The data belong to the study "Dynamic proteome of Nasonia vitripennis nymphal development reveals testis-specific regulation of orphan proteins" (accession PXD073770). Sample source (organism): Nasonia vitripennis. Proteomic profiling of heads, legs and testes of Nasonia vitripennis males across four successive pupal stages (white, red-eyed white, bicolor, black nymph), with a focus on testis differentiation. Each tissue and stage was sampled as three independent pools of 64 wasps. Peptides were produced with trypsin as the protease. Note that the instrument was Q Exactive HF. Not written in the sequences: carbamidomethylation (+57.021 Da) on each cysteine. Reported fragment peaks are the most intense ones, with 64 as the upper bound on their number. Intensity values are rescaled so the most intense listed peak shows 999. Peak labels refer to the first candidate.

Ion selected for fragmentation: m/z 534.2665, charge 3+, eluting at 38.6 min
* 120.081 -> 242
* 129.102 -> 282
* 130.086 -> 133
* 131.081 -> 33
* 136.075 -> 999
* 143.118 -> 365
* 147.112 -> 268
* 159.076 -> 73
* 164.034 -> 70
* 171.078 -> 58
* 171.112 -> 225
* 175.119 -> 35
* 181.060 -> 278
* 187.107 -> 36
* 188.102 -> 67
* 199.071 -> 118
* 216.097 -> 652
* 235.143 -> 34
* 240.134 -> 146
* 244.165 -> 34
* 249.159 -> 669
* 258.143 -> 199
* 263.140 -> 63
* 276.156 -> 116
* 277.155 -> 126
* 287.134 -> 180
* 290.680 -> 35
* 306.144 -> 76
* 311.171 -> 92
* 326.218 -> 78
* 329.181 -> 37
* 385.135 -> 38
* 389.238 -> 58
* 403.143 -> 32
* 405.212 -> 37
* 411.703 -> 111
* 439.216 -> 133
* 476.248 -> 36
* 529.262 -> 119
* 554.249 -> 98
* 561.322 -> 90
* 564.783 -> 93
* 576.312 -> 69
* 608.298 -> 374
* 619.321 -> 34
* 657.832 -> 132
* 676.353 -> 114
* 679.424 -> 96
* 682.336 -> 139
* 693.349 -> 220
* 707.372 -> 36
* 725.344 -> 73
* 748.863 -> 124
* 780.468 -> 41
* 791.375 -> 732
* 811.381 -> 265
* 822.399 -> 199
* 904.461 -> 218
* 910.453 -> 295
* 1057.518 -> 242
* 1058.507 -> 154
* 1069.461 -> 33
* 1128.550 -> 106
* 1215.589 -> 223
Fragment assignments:
imm(F)	120.081
y1-H2O+	129.102
y1-NH3+	130.086
SA-CO internal	131.081
imm(Y)	136.075
AV-CO internal	143.118
y1+	147.112
SA internal	159.076
AV internal	171.112
VS internal	187.107
a2+	188.102
b2-NH3+	199.071
b2+	216.097
y2-H2O+	258.143
y2+	276.156
b3+	287.134
SAF internal	306.144
AVSA internal	329.181
VSAF internal	405.212
y3+	439.216
y8++	529.262
y4+	554.249
y9++	564.783
y10++	608.298
y11++	657.832
y5+	682.336
y12++	693.349
y13-NH3++	748.863
y6+	811.381
y7+	910.453
y8+	1057.518
y9+	1128.550
y10+	1215.589
Top hit: SQAVSAFVEKDYEK [99%]
Modifications: none
Molecular formula: C71H109N17O25
Calculated mass: 1599.7781 Da
Precursor error: -0.2 ppm
Explained intensity: 63%
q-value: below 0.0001
Neutral mass: 1599.778 Da
Order taken from the database: S1-Q2
Another precursor seems to contribute: YLDDATLEK (2+, m/z 534.26): b2+ 277.155, y3+ 389.238, y5+ 561.322, y6+ 676.353, y7+ 791.375, y8+ 904.461